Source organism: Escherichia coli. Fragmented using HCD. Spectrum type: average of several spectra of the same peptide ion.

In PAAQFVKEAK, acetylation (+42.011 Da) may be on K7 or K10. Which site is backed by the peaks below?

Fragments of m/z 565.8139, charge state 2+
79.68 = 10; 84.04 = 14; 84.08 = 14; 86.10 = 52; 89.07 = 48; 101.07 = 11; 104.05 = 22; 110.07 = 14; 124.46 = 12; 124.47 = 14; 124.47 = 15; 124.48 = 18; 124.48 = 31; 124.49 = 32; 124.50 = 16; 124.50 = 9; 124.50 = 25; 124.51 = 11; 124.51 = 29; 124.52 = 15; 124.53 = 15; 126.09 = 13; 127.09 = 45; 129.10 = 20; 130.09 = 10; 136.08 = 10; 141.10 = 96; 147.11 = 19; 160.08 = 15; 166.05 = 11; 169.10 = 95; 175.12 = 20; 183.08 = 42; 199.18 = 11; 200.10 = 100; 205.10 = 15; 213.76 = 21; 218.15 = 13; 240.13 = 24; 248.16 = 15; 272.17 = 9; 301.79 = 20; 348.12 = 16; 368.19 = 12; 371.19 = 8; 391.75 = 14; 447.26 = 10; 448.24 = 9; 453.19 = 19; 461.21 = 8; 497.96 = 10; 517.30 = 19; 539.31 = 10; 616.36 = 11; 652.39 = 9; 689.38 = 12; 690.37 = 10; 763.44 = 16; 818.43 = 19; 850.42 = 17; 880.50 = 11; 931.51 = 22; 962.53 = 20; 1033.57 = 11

Modification site K7, peptide PAAQFVK[+42.0106]EAK. Placement on K7 fits y1 at 147.11 and y2 at 218.15; placement on K10 does not.

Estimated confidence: confident
Peak annotations:
147.11 → y1
218.15 → y2
517.30 → y4
616.36 → y5
763.44 → y6
962.53 → y8
1033.57 → y9
169.10 → b2
240.13 → b3
368.19 → b4
129.10 → y1-H2O
130.09 → y1-NH3
448.24 → b8-H2O(2+)
141.10 → a2
371.19 → K[+42.0106]EA internal
84.04 → E-H2O immonium
84.08 → K-NH3 immonium
101.07 → Q immonium
126.09 → K(ac)-NH3 immonium